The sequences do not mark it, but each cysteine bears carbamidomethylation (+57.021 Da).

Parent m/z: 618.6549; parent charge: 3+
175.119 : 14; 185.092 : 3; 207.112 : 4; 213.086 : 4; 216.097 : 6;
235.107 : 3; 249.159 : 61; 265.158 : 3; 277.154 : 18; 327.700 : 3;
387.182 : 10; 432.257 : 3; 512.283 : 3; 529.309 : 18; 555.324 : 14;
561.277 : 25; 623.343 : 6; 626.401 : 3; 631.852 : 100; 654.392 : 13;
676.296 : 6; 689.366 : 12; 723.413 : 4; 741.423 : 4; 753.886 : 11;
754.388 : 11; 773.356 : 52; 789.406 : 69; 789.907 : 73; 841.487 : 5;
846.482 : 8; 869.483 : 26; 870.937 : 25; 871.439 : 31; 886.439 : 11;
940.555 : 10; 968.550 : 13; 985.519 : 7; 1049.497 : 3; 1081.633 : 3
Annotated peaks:
175.119 y1 +R
432.257 y4 +SIG
529.309 y5 +P
265.158 y5²⁺
846.482 y8 +GFL
631.852 y11²⁺ +PYR
689.366 y12²⁺ +D
753.886 y13²⁺ +E
789.406 y14²⁺ +A
870.937 y15²⁺ +Y
277.154 b2 +LY
512.283 y5-NH3
623.343 y11-NH3²⁺
249.159 a2
185.092 internal PS
207.112 internal YA-CO
213.086 internal DP
235.107 internal YA
754.388 y13²⁺ M+1
789.907 y14²⁺ M+1
871.439 y15²⁺ M+1
Shortlist:
1. LYAEDPYRGFLPSIGR (confidence 0.99)
Modified residues: none
Molecular formula: C86H128N22O24
Precursor mass error: -2.3 ppm
Matched intensity: 69%
Backbone bonds with an ion: 9 of 15
From protein: Propionyl-CoA carboxylase alpha chain (pccA, Q5LUF3)
Location: 339-354
Taxon: Ruegeria pomeroyi
Order taken from the database: P6-R8, G9-L11, S13-G15
Probably mixed in: ARDVLVSQVLPDWAER/3 at m/z 618.66, with b5 555.324, y4 561.277, b6 654.392, b7 741.423, y6 773.356, b8 869.483, y7 886.439, b9 968.550, b10 1081.633

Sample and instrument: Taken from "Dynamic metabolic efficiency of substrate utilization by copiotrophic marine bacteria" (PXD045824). Organisms in this study: Alteromonas macleodii and Ruegeria pomeroyi DSS-3. enzyme=trypsin. The spectra were recorded on Orbitrap Fusion.